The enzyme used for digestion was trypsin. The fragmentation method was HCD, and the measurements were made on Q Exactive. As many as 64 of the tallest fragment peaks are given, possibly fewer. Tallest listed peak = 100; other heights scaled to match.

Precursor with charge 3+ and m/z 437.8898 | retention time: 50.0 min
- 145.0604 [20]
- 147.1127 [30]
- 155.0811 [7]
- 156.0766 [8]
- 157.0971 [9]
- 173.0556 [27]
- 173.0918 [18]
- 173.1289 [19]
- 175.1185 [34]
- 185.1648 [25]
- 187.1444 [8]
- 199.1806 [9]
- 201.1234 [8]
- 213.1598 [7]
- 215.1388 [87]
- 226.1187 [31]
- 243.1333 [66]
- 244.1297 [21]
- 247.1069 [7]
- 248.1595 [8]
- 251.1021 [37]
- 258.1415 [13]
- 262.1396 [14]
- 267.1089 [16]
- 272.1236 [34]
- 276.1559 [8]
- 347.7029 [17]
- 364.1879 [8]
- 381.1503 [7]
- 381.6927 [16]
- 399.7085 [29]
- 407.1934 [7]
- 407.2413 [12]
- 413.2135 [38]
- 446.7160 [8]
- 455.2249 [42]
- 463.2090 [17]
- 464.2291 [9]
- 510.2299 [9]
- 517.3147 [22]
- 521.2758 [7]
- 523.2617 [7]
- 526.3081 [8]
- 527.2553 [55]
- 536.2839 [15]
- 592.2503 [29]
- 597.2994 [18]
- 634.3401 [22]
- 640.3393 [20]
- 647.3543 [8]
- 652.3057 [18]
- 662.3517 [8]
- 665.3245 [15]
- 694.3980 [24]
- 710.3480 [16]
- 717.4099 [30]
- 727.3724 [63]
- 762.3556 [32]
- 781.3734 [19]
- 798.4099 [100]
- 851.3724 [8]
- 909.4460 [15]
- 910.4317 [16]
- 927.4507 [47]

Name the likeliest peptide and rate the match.
DGVIEASINHEK
Probability: 0.99

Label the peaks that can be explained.
147.1127: y(1); 276.1559: y(2); 413.2135: y(3); 527.2553: y(4); 640.3393: y(5); 727.3724: y(6); 364.1879: y(6)++; 798.4099: y(7); 399.7085: y(7)++; 927.4507: y(8); 464.2291: y(8)++; 173.0556: b(2); 272.1236: b(3); 258.1415: y(2)-H2O; 510.2299: y(4)-NH3; 710.3480: y(6)-NH3; 909.4460: y(8)-H2O; 910.4317: y(8)-NH3; 455.2249: y(8)-H2O++; 145.0604: a(2); 244.1297: a(3); 157.0971: GV internal; 173.1289: SI-CO internal; 185.1648: VI-CO internal; 201.1234: SI internal; 213.1598: VI internal; 215.1388: IE-CO internal; 243.1333: IE internal; 267.1089: HE internal; 381.1503: NHE internal